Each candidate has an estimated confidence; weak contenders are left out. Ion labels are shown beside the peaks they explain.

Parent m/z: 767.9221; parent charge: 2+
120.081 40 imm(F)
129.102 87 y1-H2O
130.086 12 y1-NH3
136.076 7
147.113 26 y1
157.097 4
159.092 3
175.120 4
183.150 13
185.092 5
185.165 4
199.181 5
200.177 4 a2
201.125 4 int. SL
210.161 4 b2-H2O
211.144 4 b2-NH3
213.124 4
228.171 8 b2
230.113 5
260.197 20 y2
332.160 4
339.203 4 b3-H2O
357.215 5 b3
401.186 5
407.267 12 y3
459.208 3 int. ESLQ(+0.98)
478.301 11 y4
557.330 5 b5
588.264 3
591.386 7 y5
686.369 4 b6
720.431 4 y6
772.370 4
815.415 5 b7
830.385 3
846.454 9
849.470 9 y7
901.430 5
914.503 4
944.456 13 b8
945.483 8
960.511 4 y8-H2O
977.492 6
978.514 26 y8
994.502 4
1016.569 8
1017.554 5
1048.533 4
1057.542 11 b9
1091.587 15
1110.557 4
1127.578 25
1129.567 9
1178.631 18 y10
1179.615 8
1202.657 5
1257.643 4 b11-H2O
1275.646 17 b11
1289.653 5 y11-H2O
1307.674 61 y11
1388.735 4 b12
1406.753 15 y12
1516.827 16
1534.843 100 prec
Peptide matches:
- KVESLQ(+0.98)EEIAFLK (secure)
Mods: deamidation on Q6
Molecular formula: C70H115N15O23
Theoretical neutral mass: 1533.8290 Da
Share of listed intensity explained: 73%
From protein: Vimentin (VIM, P08670)
Position in protein: 223-235
Neutral mass: 1533.830 Da
Residues the ladder does not order: S4-L5

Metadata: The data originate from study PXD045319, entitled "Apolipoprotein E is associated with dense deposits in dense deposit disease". Species sampled: Homo sapiens. The sample: material: laser-microdissected glomeruli (FFPE kidney biopsy). Peptides were produced with trypsin as the protease.